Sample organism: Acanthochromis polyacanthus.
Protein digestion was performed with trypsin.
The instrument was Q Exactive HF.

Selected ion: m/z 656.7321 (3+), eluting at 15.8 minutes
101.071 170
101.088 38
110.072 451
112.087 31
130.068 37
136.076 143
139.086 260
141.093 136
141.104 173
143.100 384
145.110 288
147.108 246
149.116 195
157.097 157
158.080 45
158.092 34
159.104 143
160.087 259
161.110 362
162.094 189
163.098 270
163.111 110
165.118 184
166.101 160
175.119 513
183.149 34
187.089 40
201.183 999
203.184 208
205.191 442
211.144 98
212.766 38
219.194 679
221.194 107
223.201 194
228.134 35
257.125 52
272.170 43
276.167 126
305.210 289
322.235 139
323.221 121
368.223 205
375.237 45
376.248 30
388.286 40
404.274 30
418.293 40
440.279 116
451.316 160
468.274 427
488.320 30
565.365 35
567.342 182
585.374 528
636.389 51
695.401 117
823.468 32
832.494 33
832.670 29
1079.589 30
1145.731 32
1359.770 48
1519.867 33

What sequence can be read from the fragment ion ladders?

The precursor is at m/z 656.7321, its charge is 3+, and its neutral mass is 1967.174 Da.

y ions read from the C-terminal end; the starting point is water plus a proton (19.018):
y1 175.119: +156.101 = R
y2 276.167: +101.048 = T
y3 375.237: +99.070 = V
y4 488.320: +113.083 = L/I
y5 585.374: +97.054 = P
y7 1145.731: +560.357 = a gap consistent with K(+304.21) + Q
From: last y ion; to: whole peptide (MH+); difference: 822.45 = a stretch that the mass alone does not identify

b series | from N-terminus | start H+ (1.007):
b1 468.274: +467.267 = Y with the terminal +304.21
b2 567.342: +99.068 = V
b3 695.401: +128.059 = Q
b4 823.468: +128.067 = Q

These singly charged ions give only part of the sequence: [iTRAQ8plex]-YVQQ[gap 560.357]PLVTR. Read L as L or I.

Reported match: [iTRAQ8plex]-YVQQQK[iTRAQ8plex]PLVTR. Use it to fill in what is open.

560.357 = QK[iTRAQ8plex] (calculated 560.359)
The peptide's calculated mass is 1967.178 Da.

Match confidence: 0.99
Assigned peaks: 101.071 (immonium Q), 112.087 (immonium R-17), 136.076 (immonium Y), 158.092 (y1-17), 175.119 (y1), 276.167 (y2), 375.237 (y3), 440.279 (a1), 468.274 (b1), 488.320 (y4), 567.342 (b2), 585.374 (y5), 695.401 (b3), 823.468 (b4), 1145.731 (y7)